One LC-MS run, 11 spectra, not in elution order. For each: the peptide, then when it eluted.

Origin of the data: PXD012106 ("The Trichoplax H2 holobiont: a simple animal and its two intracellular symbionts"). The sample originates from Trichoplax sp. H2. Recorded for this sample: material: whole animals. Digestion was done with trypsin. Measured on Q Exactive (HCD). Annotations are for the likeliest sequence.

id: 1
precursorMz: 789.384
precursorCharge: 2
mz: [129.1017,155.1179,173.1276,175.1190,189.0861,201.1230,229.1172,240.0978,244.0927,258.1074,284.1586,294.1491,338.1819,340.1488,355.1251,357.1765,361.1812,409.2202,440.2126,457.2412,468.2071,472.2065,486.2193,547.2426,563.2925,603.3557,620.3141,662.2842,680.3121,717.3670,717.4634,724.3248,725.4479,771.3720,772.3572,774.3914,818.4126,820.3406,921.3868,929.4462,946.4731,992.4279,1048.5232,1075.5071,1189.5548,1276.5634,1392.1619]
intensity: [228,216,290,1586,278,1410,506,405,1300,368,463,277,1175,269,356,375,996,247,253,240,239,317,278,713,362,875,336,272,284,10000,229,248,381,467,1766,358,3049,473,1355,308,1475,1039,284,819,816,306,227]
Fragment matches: 717.3670: y7 | 818.4126: y8 | 175.1190: y1 | 946.4731: y9 | 201.1230: b2 | 244.0927: int NE | 338.1819: y2 | 1075.5071: y10 | 1189.5548: y11 | 284.1586: b3-H2O | 240.0978: int EQ-H2O | 258.1074: int EQ | 563.2925: y5 | 620.3141: y6 | 929.4462: y9-NH3 | 173.1276: a2 | 680.3121: y13-H2O++ | 189.0861: int ST | 486.2193: b5-NH3 | 724.3248: y14-NH3++ | 409.2202: y3
Suggested sequence: ISTSNEQTPGPGAYR - confident
Retention time: 79.6 min

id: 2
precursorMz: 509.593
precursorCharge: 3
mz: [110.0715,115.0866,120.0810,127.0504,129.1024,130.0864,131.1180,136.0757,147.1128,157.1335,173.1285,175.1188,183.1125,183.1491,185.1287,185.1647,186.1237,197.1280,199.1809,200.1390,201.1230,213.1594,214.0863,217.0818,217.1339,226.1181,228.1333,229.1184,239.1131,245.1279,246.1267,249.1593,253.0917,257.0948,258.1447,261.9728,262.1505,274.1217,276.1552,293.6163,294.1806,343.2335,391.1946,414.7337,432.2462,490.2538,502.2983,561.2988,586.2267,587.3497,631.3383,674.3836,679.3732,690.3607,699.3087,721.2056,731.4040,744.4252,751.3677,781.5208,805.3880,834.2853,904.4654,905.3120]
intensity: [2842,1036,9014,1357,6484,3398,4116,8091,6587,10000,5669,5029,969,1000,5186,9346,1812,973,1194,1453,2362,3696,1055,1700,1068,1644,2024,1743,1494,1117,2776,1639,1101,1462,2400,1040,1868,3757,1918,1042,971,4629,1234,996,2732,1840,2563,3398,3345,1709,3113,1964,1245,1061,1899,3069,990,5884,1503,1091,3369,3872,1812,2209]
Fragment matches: 120.0810: imm. F | 147.1128: y1 | 129.1024: y1-H2O | 343.2335: y3 | 130.0864: y1-NH3 | 586.2267: b5 | 110.0715: imm. H | 674.3836: y6 | 699.3087: b6 | 587.3497: y5 | 293.6163: b5++ | 414.7337: y8++ | 731.4040: y7 | 294.1806: y5++
Suggested sequence: FADHDIPGSPFPVK - confident
Retention time: 179.9 min

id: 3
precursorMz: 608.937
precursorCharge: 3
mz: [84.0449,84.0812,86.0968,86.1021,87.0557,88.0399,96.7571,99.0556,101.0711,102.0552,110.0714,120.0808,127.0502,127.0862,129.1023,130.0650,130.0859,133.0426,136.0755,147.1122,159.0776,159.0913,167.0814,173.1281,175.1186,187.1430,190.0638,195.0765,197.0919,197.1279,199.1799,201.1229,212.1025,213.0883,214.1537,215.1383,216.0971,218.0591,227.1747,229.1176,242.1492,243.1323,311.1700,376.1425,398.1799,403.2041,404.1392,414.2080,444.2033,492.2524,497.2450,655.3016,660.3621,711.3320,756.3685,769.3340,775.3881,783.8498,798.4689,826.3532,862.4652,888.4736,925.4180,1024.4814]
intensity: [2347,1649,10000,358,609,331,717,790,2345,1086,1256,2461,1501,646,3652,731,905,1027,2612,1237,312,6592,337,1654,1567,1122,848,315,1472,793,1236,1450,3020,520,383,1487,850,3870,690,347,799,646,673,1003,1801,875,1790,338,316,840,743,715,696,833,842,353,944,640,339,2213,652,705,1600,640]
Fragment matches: 159.0913: imm. W | 218.0591: b2 | 826.3532: y7 | 398.1799: int WPN | 404.1392: b3 | 925.4180: y8 | 175.1186: y1 | 110.0714: imm. H | 133.0426: a1 | 376.1425: a3 | 403.2041: y3 | 190.0638: a2 | 711.3320: y12++ | 655.3016: y5 | 1024.4814: y9 | 87.0557: imm. N | 769.3340: y6 | 88.0399: imm. D
Suggested sequence: C[Carbamidomethyl]GWPNWVVGNHDNNR - confident
Retention time: 162.6 min

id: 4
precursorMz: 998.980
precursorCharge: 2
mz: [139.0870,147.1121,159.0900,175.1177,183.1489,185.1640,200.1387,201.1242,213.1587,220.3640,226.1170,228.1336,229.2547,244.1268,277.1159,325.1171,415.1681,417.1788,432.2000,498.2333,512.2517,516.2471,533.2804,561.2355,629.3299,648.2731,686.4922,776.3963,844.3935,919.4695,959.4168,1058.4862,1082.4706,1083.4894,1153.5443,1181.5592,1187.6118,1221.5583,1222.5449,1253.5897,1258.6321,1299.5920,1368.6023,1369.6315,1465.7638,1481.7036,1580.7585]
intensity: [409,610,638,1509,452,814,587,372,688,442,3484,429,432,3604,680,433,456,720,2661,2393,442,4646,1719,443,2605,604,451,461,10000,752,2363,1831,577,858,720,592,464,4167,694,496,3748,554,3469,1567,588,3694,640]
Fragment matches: 844.3935: y7 | 516.2471: b4 | 1221.5583: y10 | 1481.7036: y12 | 244.1268: int DK | 1368.6023: y11 | 432.2000: y3 | 629.3299: b5 | 498.2333: b4-H2O | 959.4168: y8 | 1058.4862: y9 | 175.1177: y1 | 185.1640: int VL-CO | 1153.5443: b9 | 417.1788: b3 | 213.1587: int VL | 1580.7585: y13 | 648.2731: y5 | 776.3963: b6 | 415.1681: y3-NH3 | 561.2355: y4
Suggested sequence: [Acetyl]-MDKVLFYVDPVSEPC[Carbamidomethyl]R - confident
Retention time: 394.1 min

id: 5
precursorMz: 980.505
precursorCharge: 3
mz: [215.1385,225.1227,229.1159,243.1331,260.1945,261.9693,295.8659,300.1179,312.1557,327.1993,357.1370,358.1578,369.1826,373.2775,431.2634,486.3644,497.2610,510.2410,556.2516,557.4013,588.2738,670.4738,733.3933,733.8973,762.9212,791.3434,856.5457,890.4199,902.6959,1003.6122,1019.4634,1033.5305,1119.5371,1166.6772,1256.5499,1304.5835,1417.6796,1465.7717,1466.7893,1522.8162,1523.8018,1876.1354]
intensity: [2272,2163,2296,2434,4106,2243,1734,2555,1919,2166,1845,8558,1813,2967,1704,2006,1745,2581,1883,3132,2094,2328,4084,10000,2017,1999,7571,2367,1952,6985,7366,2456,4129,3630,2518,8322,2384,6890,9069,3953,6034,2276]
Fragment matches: 1304.5835: b12 | 856.5457: y8 | 1019.4634: b9 | 1003.6122: y9 | 1465.7717: y13 | 260.1945: y2 | 733.3933: y13++ | 1522.8162: y14 | 1166.6772: y10 | 557.4013: y5 | 373.2775: y3 | 510.2410: b9++ | 300.1179: int PSD | 243.1331: int EL | 1417.6796: b13 | 890.4199: b8 | 670.4738: y6 | 229.1159: int VE | 215.1385: int EL-CO | 225.1227: int EL-H2O | 588.2738: b11++ | 486.3644: y4 | 791.3434: b7 | 357.1370: int GPSD
Suggested sequence: KPGDTEYVEVGELGPSDYFGEIALLLK - confident
Retention time: 421.1 min

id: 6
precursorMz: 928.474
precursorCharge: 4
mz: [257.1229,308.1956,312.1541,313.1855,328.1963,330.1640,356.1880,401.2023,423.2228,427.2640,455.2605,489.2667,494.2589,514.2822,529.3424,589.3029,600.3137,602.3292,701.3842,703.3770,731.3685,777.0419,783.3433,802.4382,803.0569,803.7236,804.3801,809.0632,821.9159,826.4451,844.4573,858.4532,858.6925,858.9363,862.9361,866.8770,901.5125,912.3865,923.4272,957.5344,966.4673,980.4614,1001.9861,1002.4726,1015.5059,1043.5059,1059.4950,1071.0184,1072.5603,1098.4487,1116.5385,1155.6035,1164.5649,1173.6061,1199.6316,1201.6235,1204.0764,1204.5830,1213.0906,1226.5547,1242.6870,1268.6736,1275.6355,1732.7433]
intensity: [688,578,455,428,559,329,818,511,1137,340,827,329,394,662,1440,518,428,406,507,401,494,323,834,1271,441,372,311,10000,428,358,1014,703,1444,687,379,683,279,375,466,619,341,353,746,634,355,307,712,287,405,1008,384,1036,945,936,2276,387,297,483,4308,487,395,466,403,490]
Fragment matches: 809.0632: y23+++ | 1213.0906: y23++ | 1199.6316: y11 | 529.3424: y4 | 802.4382: y7 | 423.2228: int PPID | 1155.6035: b12-H2O | 844.4573: b9 | 1164.5649: y22++ | 1173.6061: b12 | 455.2605: b6 | 356.1880: b5 | 1001.9861: y19++ | 1059.4950: y20++ | 257.1229: b4 | 957.5344: b10 | 308.1956: int IPP | 328.1963: a5 | 701.3842: y6 | 731.3685: b8 | 1204.5830: y23-NH3++ | 1268.6736: b13-H2O | 312.1541: int IDT-H2O | 821.9159: y15++ | 313.1855: int KPS | 600.3137: y11++ | 602.3292: b7 | 1072.5603: b11 | 703.3770: a8 | 494.2589: int PPIDA | 826.4451: b9-H2O | 966.4673: y18++ | 427.2640: a6 | 330.1640: int IDT | 489.2667: int VFEI | 1204.0764: y23-H2O++ | 901.5125: y8
Suggested sequence: GAGAVVFEIIDTIPPIDASSDEGEKPSNVTGDIQLR - confident
Retention time: 414.5 min

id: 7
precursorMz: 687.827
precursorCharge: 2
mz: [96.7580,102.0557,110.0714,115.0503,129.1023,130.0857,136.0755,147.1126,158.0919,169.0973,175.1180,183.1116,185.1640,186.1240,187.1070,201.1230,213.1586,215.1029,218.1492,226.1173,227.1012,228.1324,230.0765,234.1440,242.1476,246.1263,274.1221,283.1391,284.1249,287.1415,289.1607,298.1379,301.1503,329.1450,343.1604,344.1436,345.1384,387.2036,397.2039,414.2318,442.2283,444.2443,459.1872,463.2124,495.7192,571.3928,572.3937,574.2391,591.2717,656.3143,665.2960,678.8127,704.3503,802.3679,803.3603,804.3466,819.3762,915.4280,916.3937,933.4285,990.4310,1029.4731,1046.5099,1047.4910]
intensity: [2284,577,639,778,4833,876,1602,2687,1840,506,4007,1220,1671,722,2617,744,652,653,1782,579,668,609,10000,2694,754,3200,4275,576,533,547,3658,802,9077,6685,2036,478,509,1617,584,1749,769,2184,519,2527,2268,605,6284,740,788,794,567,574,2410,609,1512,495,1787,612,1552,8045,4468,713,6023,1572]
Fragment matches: 230.0765: b3 | 301.1503: a4 | 933.4285: y8 | 329.1450: b4 | 1046.5099: y9 | 129.1023: y1-H2O | 234.1440: y2 | 147.1126: y1 | 463.2124: y4 | 704.3503: y6 | 343.1604: int IND | 819.3762: y7 | 414.2318: a5 | 916.3937: y8-NH3 | 130.0857: y1-NH3 | 591.2717: y5 | 115.0503: b2 | 442.2283: b5 | 574.2391: y5-NH3 | 1029.4731: y9-NH3
Suggested sequence: GGDVINDLQNDSK - confident
Retention time: 118.9 min

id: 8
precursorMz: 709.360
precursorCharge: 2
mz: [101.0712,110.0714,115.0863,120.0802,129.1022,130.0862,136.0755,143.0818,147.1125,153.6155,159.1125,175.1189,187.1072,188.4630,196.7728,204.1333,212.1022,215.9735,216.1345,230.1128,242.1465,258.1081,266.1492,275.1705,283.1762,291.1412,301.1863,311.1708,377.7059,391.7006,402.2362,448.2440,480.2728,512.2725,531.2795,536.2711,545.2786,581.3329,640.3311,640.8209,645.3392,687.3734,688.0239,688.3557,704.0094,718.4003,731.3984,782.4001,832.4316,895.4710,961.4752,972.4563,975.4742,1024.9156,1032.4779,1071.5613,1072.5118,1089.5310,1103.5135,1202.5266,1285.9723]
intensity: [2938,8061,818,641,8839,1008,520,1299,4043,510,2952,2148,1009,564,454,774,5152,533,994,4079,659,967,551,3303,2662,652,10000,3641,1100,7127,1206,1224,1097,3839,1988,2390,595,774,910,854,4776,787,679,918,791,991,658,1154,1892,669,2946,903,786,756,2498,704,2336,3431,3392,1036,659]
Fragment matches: 301.1863: y3 | 129.1022: y1-H2O | 212.1022: b3-H2O | 230.1128: b3 | 147.1125: y1 | 311.1708: b4-H2O | 1089.5310: y10 | 961.4752: y9 | 101.0712: imm. Q | 283.1762: y3-H2O | 536.2711: y10-H2O++ | 1072.5118: y10-NH3 | 531.2795: y5 | 832.4316: y8 | 143.0818: b2 | 402.2362: y4 | 187.1072: y2-NH3 | 130.0862: y1-NH3 | 115.0863: a2 | 204.1333: y2 | 731.3984: y7 | 545.2786: y10++
Suggested sequence: AASVQETSIETPGK - confident
Retention time: 85.9 min

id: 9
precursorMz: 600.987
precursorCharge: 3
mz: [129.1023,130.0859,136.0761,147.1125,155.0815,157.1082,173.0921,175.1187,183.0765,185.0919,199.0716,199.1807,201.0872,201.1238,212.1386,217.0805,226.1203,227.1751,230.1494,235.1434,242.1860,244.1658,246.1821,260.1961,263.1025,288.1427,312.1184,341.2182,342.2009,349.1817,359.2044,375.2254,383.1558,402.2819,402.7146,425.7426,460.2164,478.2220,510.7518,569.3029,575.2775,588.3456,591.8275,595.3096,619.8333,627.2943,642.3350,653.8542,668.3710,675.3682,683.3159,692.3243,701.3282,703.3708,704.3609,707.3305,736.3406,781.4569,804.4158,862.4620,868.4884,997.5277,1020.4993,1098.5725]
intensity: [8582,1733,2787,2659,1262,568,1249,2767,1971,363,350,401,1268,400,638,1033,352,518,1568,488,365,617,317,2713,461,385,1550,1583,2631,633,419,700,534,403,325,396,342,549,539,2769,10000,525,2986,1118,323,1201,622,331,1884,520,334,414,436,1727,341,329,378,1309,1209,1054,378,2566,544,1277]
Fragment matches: 575.2775: y5 | 569.3029: b5 | 175.1187: y1 | 997.5277: b9 | 668.3710: b6 | 703.3708: y6 | 781.4569: b7 | 1098.5725: b10 | 804.4158: y7 | 595.3096: precursor-NH3+++ | 349.1817: y3 | 157.1082: y1-H2O | 478.2220: y4 | 1020.4993: y9 | 510.7518: y9++ | 425.7426: b8-H2O++ | 288.1427: y5++ | 868.4884: b8 | 460.2164: y4-H2O | 653.8542: b12-NH3++ | 402.7146: y7++
Suggested sequence: RPISDVLSETKPESSR - confident
Retention time: 87.5 min

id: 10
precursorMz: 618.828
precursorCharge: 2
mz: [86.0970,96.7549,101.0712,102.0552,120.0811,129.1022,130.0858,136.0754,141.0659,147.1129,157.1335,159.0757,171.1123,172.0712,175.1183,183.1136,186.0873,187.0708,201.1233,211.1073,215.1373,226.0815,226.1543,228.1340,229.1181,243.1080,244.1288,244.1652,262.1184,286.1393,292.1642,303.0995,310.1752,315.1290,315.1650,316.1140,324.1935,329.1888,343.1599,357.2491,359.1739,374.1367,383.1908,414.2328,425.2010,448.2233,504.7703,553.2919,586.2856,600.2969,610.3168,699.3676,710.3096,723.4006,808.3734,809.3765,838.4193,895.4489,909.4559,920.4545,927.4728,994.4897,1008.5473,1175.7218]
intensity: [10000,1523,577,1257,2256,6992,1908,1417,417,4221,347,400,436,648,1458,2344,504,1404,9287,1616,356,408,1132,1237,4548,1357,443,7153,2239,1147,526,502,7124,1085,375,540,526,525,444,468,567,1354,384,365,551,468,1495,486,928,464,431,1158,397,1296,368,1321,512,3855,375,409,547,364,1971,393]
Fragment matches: 86.0970: imm. L/I | 201.1233: a2 | 310.1752: y2 | 129.1022: y1-H2O | 229.1181: b2 | 147.1129: y1 | 895.4489: y8 | 1008.5473: y9 | 130.0858: y1-NH3 | 211.1073: b2-H2O | 504.7703: y9++ | 136.0754: imm. Y | 187.0708: int DA | 723.4006: y6 | 102.0552: a1 | 286.1393: int IGD | 425.2010: y3 | 927.4728: b9 | 324.1935: b3-H2O | 292.1642: y2-H2O | 838.4193: y7 | 553.2919: y4 | 448.2233: y8++ | 343.1599: int GDAV | 244.1288: int KD | 171.1123: int IG | 610.3168: precursor-NH3++ | 159.0757: int DA-CO | 909.4559: b9-H2O | 414.2328: int DAVK
Suggested sequence: EVIGDAVKDYK - confident
Retention time: 90.2 min

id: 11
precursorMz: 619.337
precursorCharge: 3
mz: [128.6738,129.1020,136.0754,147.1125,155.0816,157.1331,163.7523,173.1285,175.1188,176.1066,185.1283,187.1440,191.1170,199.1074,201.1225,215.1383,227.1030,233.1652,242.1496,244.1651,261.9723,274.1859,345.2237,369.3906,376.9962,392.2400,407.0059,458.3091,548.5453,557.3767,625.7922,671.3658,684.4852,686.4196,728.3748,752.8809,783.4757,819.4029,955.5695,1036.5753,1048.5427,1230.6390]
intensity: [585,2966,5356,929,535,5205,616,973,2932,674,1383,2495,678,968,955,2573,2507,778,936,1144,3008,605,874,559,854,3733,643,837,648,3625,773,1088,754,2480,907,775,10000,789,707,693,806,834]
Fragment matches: 783.4757: y7 | 157.1331: a2 | 392.2400: y7++ | 557.3767: y5 | 175.1188: y1 | 227.1030: int PE | 686.4196: y6 | 185.1283: b2 | 199.1074: int PE-CO | 242.1496: b3 | 345.2237: y3 | 458.3091: y4
Suggested sequence: AIGVDAVGMSTAPEVIVAR - confident
Retention time: 262.2 min